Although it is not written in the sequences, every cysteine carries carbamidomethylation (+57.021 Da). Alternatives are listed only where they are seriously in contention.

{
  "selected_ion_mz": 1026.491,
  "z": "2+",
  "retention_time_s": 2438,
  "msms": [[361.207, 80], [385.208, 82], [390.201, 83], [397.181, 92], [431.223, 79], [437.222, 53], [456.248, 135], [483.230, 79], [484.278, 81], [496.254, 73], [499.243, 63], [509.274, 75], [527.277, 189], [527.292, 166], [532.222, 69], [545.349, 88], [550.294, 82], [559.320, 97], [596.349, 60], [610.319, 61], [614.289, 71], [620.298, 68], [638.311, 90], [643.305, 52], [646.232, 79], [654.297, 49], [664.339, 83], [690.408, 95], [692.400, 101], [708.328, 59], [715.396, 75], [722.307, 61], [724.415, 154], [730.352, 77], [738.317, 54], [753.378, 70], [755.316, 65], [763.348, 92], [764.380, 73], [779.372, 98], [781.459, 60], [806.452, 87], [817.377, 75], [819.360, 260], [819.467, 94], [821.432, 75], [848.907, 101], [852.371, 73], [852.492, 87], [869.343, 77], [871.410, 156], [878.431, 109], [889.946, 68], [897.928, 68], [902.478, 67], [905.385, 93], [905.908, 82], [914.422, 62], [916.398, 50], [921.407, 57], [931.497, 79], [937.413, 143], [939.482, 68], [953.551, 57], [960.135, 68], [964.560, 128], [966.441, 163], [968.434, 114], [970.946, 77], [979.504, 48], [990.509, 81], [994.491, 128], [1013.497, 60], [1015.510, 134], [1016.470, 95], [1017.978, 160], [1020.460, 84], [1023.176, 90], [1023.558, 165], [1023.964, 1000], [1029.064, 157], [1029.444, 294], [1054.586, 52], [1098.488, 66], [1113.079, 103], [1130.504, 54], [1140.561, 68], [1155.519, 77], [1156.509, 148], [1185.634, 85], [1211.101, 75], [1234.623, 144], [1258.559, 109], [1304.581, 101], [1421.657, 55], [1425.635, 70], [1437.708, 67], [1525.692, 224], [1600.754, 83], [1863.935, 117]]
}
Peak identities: y6 at 722.307, y7 +P at 819.360, y8 +F at 966.441, y13 at 1525.692, y13^2 at 763.348, y17^2 at 921.407, b5 at 456.248, b6 +A at 527.277, b6-18 at 509.274, prec-64^2 at 994.491, prec-17^2 at 1017.978
Candidates:
#1 LPTSGAPVAEYFPAM[+15.9949]EEAR [fairly confident]
Calculated monoisotopic mass: 2050.9670 Da
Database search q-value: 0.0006
Stretches of unproven order: L1-P2, T3-G5, P7-Y11, A14-R19

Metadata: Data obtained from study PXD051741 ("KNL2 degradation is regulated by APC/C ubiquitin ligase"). The sample under study is from Arabidopsis thaliana. Conditions of this sample: extract: IgG bead affinity purification, in-gel tryptic digest. The protein sample was treated with trypsin for digestion. MS used: maXis.